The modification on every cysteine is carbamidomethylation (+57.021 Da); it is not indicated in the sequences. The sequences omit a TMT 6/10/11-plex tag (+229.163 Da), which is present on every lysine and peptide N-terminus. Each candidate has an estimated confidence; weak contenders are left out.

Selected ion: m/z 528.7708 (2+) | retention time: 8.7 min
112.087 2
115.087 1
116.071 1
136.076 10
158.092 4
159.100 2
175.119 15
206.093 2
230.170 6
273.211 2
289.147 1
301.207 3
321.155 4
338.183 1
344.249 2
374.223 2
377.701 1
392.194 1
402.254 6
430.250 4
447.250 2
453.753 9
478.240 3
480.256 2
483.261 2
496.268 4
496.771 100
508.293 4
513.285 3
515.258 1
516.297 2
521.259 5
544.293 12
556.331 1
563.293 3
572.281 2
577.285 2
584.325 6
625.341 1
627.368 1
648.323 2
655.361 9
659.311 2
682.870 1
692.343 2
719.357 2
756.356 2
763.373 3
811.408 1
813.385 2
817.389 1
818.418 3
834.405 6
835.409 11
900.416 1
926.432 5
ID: AEM(+15.99)AAYR
Posterior probability: 0.99
Other candidates: none found
Mods: oxidation on M3 | Precursor error: -0.2 ppm | Explained intensity: 65% | Cleavages seen: 6 of 6 | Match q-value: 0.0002 | Source protein: Isoleucine--tRNA ligase, cytoplasmic (IARS, A0A8V1AAK5) | Location: 726-732 | Taxon: Gallus gallus | Residues the ladder does not order: none
Assignments: [(112.087, "immonium R-NH3"), (136.076, "immonium Y"), (158.092, "y1-NH3"), (175.119, "y1"), (230.170, "tag ion"), (273.211, "a1"), (301.207, "b1"), (321.155, "y2-NH3"), (338.183, "y2"), (392.194, "y3-NH3"), (402.254, "a2"), (430.250, "b2"), (480.256, "y4"), (496.771, "prec-CH4SO 2+"), (513.285, "b3-CH4SO"), (563.293, "y5-CH4SO"), (577.285, "b3"), (584.325, "b4-CH4SO"), (648.323, "b4"), (655.361, "b5-CH4SO"), (719.357, "b5")]

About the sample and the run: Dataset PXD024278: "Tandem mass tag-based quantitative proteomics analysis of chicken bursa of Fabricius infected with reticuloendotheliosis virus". Taxonomy: Gallus gallus. The sample: strain: specific-pathogen-free chicken; material: bursa of Fabricius; fraction: 5. The peptides come from proteins digested with trypsin. Precursors were fragmented using HCD; instrument: Q Exactive Plus.